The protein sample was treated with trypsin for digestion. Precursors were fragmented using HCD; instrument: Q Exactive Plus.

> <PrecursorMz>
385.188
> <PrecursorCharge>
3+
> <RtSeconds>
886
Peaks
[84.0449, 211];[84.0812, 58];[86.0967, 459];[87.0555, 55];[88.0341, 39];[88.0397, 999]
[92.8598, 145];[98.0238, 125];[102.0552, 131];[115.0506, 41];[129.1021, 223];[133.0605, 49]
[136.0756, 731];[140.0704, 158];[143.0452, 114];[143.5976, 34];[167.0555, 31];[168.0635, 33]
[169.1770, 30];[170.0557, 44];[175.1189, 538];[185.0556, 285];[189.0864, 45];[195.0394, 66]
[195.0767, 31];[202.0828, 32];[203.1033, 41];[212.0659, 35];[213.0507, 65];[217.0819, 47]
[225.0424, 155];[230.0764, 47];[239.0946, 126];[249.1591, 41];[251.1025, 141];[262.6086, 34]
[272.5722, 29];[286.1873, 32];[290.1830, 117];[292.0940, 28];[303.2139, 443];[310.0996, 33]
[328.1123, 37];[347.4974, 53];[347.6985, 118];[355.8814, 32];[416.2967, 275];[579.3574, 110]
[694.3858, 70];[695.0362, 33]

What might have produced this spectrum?
DNETDYIKR (high)

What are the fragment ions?
a1+ 88.0397
imm(Y) 136.0756
y1+ 175.1189
imm(L/I) 86.0967
y2+ 303.2139
y3+ 416.2967
imm(E-H2O) 84.0449
imm(E) 102.0552
y5++ 347.6985
y4++ 290.1830
y4+ 579.3574
y5+ 694.3858
b2-NH3+ 213.0507
imm(K-NH3) 84.0812
imm(N) 87.0555
int TD 217.0819
b2+ 230.0764
int TD-CO 189.0864
b2-H2O+ 212.0659
y2-NH3++ 143.5976
a2+ 202.0828
y2-NH3+ 286.1873